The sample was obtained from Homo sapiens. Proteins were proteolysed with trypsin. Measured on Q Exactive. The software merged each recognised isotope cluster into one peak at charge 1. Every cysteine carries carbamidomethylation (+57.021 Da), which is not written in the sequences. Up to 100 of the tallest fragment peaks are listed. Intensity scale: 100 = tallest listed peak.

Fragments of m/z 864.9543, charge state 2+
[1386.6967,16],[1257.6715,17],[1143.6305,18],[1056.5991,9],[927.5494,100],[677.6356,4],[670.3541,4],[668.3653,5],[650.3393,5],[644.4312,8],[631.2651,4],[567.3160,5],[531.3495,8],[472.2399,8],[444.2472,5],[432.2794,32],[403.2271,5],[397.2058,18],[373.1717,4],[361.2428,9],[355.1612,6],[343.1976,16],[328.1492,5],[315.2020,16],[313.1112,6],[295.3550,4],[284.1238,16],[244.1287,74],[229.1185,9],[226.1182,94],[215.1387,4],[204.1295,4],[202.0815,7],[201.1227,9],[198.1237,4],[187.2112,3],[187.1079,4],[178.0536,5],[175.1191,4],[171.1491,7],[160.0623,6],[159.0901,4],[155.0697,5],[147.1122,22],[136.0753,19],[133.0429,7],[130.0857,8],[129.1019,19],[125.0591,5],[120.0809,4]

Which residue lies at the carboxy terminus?
That is lysine (K).

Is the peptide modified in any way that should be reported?
Nope.

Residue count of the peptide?
17 residues in total.

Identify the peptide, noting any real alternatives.
  GSVVENSEPGELVATLK	high

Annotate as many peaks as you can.
129.1019 (y1-H2O), 130.0857 (y1-NH3), 147.1122 (y1), 187.1079 (internal-SV), 201.1227 (internal-VE-CO), 202.0815 (internal-NS), 215.1387 (internal-TL), 226.1182 (b3-H2O), 229.1185 (internal-VE), 244.1287 (b3), 284.1238 (internal-EPG), 315.2020 (a4), 343.1976 (b4), 361.2428 (y3), 397.2058 (internal-PGEL), 432.2794 (y4), 444.2472 (a5), 472.2399 (b5), 531.3495 (y5), 567.3160 (internal-PGELVA), 644.4312 (y6), 927.5494 (y9), 1056.5991 (y10), 1143.6305 (y11), 1257.6715 (y12), 1386.6967 (y13)